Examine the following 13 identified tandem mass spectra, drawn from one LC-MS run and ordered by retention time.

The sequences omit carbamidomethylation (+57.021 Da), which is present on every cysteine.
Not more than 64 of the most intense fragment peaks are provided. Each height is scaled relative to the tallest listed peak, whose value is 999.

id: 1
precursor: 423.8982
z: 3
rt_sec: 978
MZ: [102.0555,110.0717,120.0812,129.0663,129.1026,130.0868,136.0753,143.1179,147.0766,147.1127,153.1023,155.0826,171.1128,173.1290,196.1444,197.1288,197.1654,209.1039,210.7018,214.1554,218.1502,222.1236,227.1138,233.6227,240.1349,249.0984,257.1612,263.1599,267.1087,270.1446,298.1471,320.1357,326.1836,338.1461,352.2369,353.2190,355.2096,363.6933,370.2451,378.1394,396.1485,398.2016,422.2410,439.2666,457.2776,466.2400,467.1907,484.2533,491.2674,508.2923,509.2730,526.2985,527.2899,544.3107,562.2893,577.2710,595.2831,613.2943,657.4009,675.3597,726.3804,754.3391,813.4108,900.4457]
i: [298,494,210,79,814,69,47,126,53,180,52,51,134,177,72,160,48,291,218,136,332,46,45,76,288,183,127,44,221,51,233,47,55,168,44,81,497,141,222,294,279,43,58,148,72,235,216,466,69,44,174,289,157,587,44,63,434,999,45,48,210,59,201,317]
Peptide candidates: {"KQISSLEEHAK": 0.99}
Modified residues: none
Monoisotopic mass: 1268.6725 Da
Share of listed intensity explained: 75%
Neutral mass: 1268.673 Da
Residues whose order the peaks leave open: K1-Q2
Interpreted peaks: imm(E) 102.0555, imm(H) 110.0717, y1-H2O 129.1026, y1-NH3 130.0868, y1 147.1127, internal HA 209.1039, y2 218.1502, y4-H2O^2 233.6227, b2-NH3 240.1349, internal EH-H2O 249.0984, b2 257.1612, internal EH 267.1087, y5-H2O^2 298.1471, internal EHA-H2O 320.1357, internal EHA 338.1461, b3-H2O 352.2369, b3-NH3 353.2190, y3 355.2096, y6^2 363.6933, b3 370.2451, y7-H2O^2 398.2016, b4-H2O 439.2666, b4 457.2776, y4-H2O 466.2400, internal EEHA 467.1907, y4 484.2533, b5-H2O 526.2985, b5 544.3107, b10^2 562.2893, y5-H2O 595.2831, y5 613.2943, y6 726.3804, y7 813.4108, y8 900.4457

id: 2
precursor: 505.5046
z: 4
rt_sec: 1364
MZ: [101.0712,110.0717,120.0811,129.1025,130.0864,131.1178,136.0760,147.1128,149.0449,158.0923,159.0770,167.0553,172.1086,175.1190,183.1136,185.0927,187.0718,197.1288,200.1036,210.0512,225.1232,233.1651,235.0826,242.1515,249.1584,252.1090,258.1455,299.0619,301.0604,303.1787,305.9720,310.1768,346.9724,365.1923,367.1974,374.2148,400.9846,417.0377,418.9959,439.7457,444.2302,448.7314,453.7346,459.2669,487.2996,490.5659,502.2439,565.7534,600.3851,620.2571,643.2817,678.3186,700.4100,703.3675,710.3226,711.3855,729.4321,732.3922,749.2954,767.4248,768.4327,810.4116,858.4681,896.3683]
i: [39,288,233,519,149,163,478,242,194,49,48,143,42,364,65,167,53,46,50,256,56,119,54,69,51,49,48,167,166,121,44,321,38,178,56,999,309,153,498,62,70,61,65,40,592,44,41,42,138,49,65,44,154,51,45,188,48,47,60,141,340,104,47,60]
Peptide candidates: {"LNHYKDM[+15.9949]DKEEIIAQR": 0.99}
Modified residues: oxidation on M7
Monoisotopic mass: 2017.9891 Da
Share of listed intensity explained: 35%
Neutral mass: 2017.989 Da
Residues whose order the peaks leave open: L1-H3, Y4-K9
Interpreted peaks: imm(Q) 101.0712, imm(H) 110.0717, imm(Y) 136.0760, y1-NH3 158.0923, y1 175.1190, y2 303.1787, b3 365.1923, y3 374.2148, y4 487.2996, y5 600.3851, b11^2 710.3226, y6 729.4321, y7 858.4681

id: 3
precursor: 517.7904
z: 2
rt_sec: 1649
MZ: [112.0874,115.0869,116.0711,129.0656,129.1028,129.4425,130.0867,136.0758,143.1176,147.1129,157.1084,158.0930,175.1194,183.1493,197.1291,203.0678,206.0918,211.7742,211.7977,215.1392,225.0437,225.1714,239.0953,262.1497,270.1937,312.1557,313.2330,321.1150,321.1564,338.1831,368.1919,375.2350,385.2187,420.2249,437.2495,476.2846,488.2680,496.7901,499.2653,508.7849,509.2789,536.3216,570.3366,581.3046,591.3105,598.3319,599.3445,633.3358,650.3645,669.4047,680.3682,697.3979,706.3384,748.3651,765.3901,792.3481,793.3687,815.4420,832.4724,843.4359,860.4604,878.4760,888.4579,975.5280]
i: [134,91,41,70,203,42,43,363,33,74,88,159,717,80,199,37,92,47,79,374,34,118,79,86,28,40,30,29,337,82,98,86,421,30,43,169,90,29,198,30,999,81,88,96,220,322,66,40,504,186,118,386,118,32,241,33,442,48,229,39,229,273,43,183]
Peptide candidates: {"RLDNVVYR": 0.99}
Modified residues: none
Monoisotopic mass: 1033.5669 Da
Share of listed intensity explained: 66%
Neutral mass: 1033.566 Da
Residues whose order the peaks leave open: none
Interpreted peaks: imm(R-NH3) 112.0874, imm(Y) 136.0758, y1-H2O 157.1084, y1-NH3 158.0930, y1 175.1194, b2 270.1937, y2-NH3 321.1564, y2 338.1831, b3-NH3 368.1919, b3 385.2187, y3-NH3 420.2249, y3 437.2495, b4 499.2653, precursor-H2O^2 508.7849, precursor-NH3^2 509.2789, y4 536.3216, a5 570.3366, b5-NH3 581.3046, b5 598.3319, y5-NH3 633.3358, y5 650.3645, a6 669.4047, b6-NH3 680.3682, b6 697.3979, y6-NH3 748.3651, y6 765.3901, a7 832.4724, b7-NH3 843.4359, b7 860.4604, y7 878.4760
Further peaks fit a co-eluting peptide: EISDDTLSR, charge 2, m/z 518.25; its peaks: y2 262.1497, y3 375.2350, y4 476.2846, y5 591.3105, y6 706.3384, y7 793.3687

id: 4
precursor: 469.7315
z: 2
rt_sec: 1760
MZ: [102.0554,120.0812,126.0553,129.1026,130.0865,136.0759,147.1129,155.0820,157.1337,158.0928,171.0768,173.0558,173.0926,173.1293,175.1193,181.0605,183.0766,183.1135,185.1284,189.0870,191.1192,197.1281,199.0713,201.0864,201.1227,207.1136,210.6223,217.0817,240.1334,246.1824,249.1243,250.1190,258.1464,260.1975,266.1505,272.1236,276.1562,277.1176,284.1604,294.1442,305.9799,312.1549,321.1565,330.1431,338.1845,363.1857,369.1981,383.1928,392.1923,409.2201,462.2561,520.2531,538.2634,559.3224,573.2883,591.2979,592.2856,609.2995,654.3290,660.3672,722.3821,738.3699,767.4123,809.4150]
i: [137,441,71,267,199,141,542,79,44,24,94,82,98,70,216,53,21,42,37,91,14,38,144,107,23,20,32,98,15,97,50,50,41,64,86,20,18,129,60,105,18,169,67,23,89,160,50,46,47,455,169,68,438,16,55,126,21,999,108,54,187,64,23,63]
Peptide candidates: {"ESIAEAYR": 0.99}
Modified residues: none
Monoisotopic mass: 937.4505 Da
Share of listed intensity explained: 53%
Neutral mass: 937.448 Da
Residues whose order the peaks leave open: none
Interpreted peaks: a1 102.0554, imm(Y) 136.0759, internal IA-CO 157.1337, y1-NH3 158.0928, internal AE-CO 173.0926, internal SI-CO 173.1293, y1 175.1193, internal AE-H2O 183.0766, internal SI-H2O 183.1135, internal IA 185.1284, a2 189.0870, b2-H2O 199.0713, internal AE 201.0864, internal SI 201.1227, b2 217.0817, internal AEA 272.1236, b3-H2O 312.1549, y2-NH3 321.1565, y2 338.1845, b4-H2O 383.1928, y3-NH3 392.1923, y3 409.2201, y4-H2O 520.2531, y4 538.2634, y5 609.2995, y6 722.3821, y7 809.4150

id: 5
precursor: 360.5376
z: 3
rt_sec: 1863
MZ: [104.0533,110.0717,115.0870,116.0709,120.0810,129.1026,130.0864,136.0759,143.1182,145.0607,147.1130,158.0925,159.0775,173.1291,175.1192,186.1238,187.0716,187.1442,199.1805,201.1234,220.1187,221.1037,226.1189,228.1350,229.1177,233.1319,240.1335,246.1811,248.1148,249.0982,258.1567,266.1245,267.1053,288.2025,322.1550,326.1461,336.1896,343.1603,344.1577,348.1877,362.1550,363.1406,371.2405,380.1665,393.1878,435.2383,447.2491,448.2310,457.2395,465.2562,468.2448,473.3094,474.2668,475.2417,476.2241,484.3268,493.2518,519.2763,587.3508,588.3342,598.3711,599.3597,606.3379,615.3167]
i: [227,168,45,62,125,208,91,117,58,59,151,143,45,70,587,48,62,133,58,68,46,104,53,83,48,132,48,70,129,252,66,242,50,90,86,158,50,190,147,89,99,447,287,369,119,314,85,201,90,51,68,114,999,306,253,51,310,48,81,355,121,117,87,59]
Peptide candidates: {"QHNLLIGER": 0.99}
Modified residues: none
Monoisotopic mass: 1078.5883 Da
Share of listed intensity explained: 51%
Neutral mass: 1078.591 Da
Residues whose order the peaks leave open: Q1-H2, I6-E8
Interpreted peaks: imm(H) 110.0717, y1-NH3 158.0925, internal GE-CO 159.0775, y1 175.1192, internal GE 187.0716, internal NL 228.1350, b2-H2O 248.1148, b2-NH3 249.0982, b2 266.1245, y3-NH3 344.1577, b3-H2O 362.1550, b3-NH3 363.1406, b3 380.1665, y4-NH3 457.2395, a4 465.2562, y4 474.2668, b4-H2O 475.2417, b4-NH3 476.2241, b4 493.2518, y5 587.3508, b5 606.3379

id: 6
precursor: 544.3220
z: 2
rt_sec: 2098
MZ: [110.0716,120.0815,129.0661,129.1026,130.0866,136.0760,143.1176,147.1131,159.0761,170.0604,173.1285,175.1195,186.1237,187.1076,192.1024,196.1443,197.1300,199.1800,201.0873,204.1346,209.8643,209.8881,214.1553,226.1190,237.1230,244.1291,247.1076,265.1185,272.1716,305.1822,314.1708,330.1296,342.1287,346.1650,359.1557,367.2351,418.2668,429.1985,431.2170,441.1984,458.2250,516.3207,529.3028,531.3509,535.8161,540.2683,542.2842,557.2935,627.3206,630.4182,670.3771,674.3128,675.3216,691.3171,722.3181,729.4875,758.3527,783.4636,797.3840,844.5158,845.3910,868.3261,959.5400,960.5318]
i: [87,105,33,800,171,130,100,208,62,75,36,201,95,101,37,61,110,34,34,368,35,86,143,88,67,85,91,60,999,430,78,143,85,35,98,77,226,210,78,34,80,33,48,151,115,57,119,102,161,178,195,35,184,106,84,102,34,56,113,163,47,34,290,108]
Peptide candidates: {"KDDVVIITGK": 0.99}
Modified residues: none
Monoisotopic mass: 1086.6285 Da
Share of listed intensity explained: 53%
Neutral mass: 1086.629 Da
Residues whose order the peaks leave open: none
Interpreted peaks: y1-H2O 129.1026, y1-NH3 130.0866, y1 147.1131, y2-H2O 186.1237, y2-NH3 187.1076, y2 204.1346, b2-H2O 226.1190, b2 244.1291, y3 305.1822, internal DVV 314.1708, internal DDV 330.1296, b3-NH3 342.1287, b3 359.1557, y4 418.2668, internal DDVV 429.1985, b4-NH3 441.1984, b4 458.2250, y5 531.3509, b5-NH3 540.2683, b5 557.2935, y6 630.4182, b6 670.3771, y7 729.4875, b7 783.4636, y8 844.5158, y9 959.5400

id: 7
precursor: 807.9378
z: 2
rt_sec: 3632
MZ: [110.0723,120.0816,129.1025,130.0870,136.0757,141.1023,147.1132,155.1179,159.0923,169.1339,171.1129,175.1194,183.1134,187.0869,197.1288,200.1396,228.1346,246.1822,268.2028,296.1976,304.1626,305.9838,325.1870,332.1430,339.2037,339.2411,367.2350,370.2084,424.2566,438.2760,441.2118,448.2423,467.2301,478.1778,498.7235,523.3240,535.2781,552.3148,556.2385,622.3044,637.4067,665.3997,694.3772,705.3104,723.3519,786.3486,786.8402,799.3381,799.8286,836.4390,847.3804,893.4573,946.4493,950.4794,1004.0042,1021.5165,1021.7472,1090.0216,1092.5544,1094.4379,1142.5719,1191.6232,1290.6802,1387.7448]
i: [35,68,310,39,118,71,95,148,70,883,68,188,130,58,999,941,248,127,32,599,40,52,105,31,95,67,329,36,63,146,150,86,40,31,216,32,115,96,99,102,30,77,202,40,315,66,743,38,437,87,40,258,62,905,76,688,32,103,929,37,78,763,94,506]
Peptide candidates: {"NIPVVAAGGITSSSDVK": 0.99}
Modified residues: none
Monoisotopic mass: 1613.8625 Da
Share of listed intensity explained: 73%
Neutral mass: 1613.861 Da
Residues whose order the peaks leave open: N1-I2, S14-D15
Interpreted peaks: y1-H2O 129.1025, y1-NH3 130.0870, y1 147.1132, internal PV-CO 169.1339, internal VA 171.1129, internal PV 197.1288, a2 200.1396, b2 228.1346, y2 246.1822, internal PVV 296.1976, b3 325.1870, internal PVVA 367.2350, b4 424.2566, y4 448.2423, y10-NH3^2 467.2301, b5 523.3240, y5 535.2781, y6 622.3044, a7 637.4067, b7 665.3997, y15^2 694.3772, y7 723.3519, y8 836.4390, y9 893.4573, y10 950.4794, y11 1021.5165, y12 1092.5544, y13 1191.6232, y14 1290.6802, y15 1387.7448

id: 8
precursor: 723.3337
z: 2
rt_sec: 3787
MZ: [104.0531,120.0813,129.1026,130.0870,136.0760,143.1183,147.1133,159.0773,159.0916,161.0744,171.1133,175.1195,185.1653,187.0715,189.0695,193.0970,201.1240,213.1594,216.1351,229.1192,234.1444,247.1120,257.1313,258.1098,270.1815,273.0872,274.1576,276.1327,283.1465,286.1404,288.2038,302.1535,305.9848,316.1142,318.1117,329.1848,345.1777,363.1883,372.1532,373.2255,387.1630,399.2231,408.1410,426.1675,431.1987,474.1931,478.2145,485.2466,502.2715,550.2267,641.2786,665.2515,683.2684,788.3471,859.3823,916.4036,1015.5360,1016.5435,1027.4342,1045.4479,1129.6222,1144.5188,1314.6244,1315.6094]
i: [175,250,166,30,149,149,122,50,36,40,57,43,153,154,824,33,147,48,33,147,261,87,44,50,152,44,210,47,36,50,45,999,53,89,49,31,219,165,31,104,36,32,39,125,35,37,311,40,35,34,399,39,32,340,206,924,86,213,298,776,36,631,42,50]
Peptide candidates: {"MGIVEGAFYDESK": 0.99}
Modified residues: none
Monoisotopic mass: 1444.6544 Da
Share of listed intensity explained: 87%
Neutral mass: 1444.653 Da
Residues whose order the peaks leave open: none
Interpreted peaks: imm(M) 104.0531, imm(F) 120.0813, y1-H2O 129.1026, y1-NH3 130.0870, imm(Y) 136.0760, internal GI-CO 143.1183, y1 147.1133, internal EG-CO 159.0773, a2 161.0744, internal GI 171.1133, internal IV-CO 185.1653, internal EG 187.0715, b2 189.0695, internal VE-CO 201.1240, internal IV 213.1594, y2-H2O 216.1351, internal VE 229.1192, y2 234.1444, internal EGA 258.1098, internal GIV 270.1815, a3 274.1576, internal GAF 276.1327, internal VEG 286.1404, b3 302.1535, y3-H2O 345.1777, y3 363.1883, internal GIVE 399.2231, internal YDE 408.1410, internal FYD 426.1675, y4 478.2145, y5 641.2786, y6 788.3471, y7 859.3823, y8 916.4036, y9-H2O 1027.4342, y9 1045.4479, y10 1144.5188, y12 1314.6244

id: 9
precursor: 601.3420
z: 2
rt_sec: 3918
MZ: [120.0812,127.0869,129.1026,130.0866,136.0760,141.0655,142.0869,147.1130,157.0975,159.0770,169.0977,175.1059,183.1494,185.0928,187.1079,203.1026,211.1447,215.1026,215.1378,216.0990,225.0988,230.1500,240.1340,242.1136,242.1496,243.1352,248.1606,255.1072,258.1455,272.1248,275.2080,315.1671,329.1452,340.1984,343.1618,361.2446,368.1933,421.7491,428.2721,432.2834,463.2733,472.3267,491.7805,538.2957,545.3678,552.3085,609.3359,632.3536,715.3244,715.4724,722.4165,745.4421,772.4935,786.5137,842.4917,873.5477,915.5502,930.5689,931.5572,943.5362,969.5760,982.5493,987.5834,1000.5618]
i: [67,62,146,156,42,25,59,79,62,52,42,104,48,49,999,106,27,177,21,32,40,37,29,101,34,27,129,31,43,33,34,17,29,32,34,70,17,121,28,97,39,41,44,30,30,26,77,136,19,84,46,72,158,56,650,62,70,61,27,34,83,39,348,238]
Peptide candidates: {"DVGGTGLGLAITK": 0.99}
Modified residues: none
Monoisotopic mass: 1200.6714 Da
Share of listed intensity explained: 52%
Neutral mass: 1200.669 Da
Residues whose order the peaks leave open: D1-V2, L7-G8
Interpreted peaks: y1-H2O 129.1026, y1-NH3 130.0866, internal GT-H2O 141.0655, y1 147.1130, internal VG 157.0975, internal GT 159.0770, a2 187.1079, b2 215.1026, internal IT 215.1378, internal GGT 216.0990, y2-H2O 230.1500, internal GLA 242.1496, y2 248.1606, b3 272.1248, internal VGGT 315.1671, b4 329.1452, y3 361.2446, y9-H2O^2 428.2721, y4 432.2834, y5 545.3678, y7 715.4724, y8 772.4935, y9 873.5477, y10 930.5689, y11-H2O 969.5760, y11 987.5834
Further peaks fit a co-eluting peptide: TTGTPLCAIIR, charge 2, m/z 601.83; its peaks: b2 203.1026, y4 472.3267, y5 632.3536, y6 745.4421, y7 842.4917, y8 943.5362, y9 1000.5618

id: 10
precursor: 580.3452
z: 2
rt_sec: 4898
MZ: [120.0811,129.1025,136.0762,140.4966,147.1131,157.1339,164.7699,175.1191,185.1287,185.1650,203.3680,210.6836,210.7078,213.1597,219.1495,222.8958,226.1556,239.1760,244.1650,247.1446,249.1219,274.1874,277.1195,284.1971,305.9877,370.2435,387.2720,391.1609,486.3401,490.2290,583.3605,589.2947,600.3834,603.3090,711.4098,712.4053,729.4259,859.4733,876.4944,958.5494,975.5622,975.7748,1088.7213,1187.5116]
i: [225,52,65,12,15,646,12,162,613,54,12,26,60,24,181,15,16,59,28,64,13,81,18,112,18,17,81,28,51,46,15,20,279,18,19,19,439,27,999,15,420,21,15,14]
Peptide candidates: {"ALVFENVLVR": 0.99}
Modified residues: none
Monoisotopic mass: 1158.6761 Da
Share of listed intensity explained: 90%
Neutral mass: 1158.676 Da
Residues whose order the peaks leave open: A1-L2
Interpreted peaks: imm(F) 120.0811, a2 157.1339, y1 175.1191, b2 185.1287, internal LV-CO 185.1650, internal LV 213.1597, internal VF-CO 219.1495, internal VF 247.1446, internal FE-CO 249.1219, y2 274.1874, internal FE 277.1195, b3 284.1971, y3-NH3 370.2435, y3 387.2720, internal FEN 391.1609, y4 486.3401, internal VFEN 490.2290, y5-NH3 583.3605, y5 600.3834, y6-H2O 711.4098, y6-NH3 712.4053, y6 729.4259, y7-NH3 859.4733, y7 876.4944, y8 975.5622

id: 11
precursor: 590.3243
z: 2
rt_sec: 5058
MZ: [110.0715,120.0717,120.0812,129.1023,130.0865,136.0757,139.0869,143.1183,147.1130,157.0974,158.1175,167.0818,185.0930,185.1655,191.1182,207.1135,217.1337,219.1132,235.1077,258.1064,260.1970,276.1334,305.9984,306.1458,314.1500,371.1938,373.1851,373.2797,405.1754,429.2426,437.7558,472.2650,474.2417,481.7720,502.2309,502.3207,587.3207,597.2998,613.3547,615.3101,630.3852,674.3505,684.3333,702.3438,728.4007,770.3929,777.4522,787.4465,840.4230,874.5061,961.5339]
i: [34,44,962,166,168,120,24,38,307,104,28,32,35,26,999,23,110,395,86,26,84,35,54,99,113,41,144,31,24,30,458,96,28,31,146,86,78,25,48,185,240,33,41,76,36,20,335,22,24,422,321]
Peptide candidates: {"AFSPFQELIK": 0.99}
Modified residues: none
Monoisotopic mass: 1178.6336 Da
Share of listed intensity explained: 86%
Neutral mass: 1178.634 Da
Residues whose order the peaks leave open: A1-F2
Interpreted peaks: imm(F) 120.0812, y1-H2O 129.1023, y1-NH3 130.0865, y1 147.1130, internal SP-CO 157.0974, internal SP-H2O 167.0818, internal SP 185.0930, a2 191.1182, internal FS-CO 207.1135, b2 219.1132, internal FS 235.1077, internal QE 258.1064, y2 260.1970, internal FQ 276.1334, b3 306.1458, internal QEL 371.1938, internal PFQ 373.1851, y3 373.2797, internal FQE 405.1754, y7-NH3^2 429.2426, y7^2 437.7558, y8-H2O^2 472.2650, internal PFQE 502.2309, y4 502.3207, y5-NH3 613.3547, internal PFQEL 615.3101, y5 630.3852, internal PFQELI 728.4007, y6 777.4522, y7 874.5061, y8 961.5339

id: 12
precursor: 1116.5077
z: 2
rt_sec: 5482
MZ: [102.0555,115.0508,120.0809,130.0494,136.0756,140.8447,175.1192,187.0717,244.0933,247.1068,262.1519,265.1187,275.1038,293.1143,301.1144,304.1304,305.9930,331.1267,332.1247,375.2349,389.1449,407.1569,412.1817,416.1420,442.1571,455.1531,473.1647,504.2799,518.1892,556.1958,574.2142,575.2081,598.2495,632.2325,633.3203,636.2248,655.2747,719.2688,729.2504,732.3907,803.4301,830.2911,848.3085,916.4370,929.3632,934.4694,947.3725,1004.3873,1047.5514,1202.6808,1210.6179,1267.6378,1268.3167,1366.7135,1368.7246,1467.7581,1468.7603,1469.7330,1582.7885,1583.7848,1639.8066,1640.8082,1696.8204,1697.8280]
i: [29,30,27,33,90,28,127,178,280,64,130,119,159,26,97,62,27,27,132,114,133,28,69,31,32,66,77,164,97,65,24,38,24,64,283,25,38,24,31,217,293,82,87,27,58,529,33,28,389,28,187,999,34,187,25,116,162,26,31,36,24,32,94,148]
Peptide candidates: {"EYGGEGGDTVGYIMAVEELSR": 0.99}
Modified residues: none
Monoisotopic mass: 2231.0052 Da
Share of listed intensity explained: 85%
Neutral mass: 2231.001 Da
Residues whose order the peaks leave open: E1-Y2
Interpreted peaks: a1 102.0555, internal GG 115.0508, imm(Y) 136.0756, y1 175.1192, internal GE 187.0717, internal GGE 244.0933, y2 262.1519, a2 265.1187, b2-H2O 275.1038, b2 293.1143, internal GGEG 301.1144, internal GGDT 331.1267, b3-H2O 332.1247, y3 375.2349, b4-H2O 389.1449, b4 407.1569, y4 504.2799, b5-H2O 518.1892, b6-H2O 575.2081, b7-H2O 632.2325, y5 633.3203, y6 732.3907, y7 803.4301, b9-H2O 848.3085, y8 934.4694, b10-H2O 947.3725, y9 1047.5514, y10 1210.6179, y11 1267.6378, y12 1366.7135, y13 1467.7581, y13 13C 1468.7603, y14 1582.7885, y14 13C 1583.7848, y15 1639.8066, y15 13C 1640.8082, y16 1696.8204, y16 13C 1697.8280

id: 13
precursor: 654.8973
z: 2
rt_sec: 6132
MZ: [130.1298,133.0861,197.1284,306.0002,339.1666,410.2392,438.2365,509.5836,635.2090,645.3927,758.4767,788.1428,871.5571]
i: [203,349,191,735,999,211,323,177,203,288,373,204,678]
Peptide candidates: {"[-17.0265]-QLNVLLTQLGVK": 0.90}
Modified residues: cyclisation to pyroglutamate on the N-terminus
Monoisotopic mass: 1307.7813 Da
Share of listed intensity explained: 62%
Neutral mass: 1307.780 Da
Residues whose order the peaks leave open: Q1-N3, T7-K12
Interpreted peaks: a2 197.1284, b3 339.1666, a4 410.2392, b4 438.2365, y6 645.3927, y7 758.4767, y8 871.5571

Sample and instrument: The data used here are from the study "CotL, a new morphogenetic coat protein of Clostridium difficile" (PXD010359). The sample analysed here came from Clostridioides difficile 630. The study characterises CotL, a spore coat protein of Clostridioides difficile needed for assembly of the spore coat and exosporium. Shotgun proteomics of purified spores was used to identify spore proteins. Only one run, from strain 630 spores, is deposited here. Experimental condition: strain: 630; material: spores; extract: total spore proteins, urea 8 M. Proteins were subjected to digestion with trypsin. Spectra were recorded on Q Exactive HF using HCD fragmentation.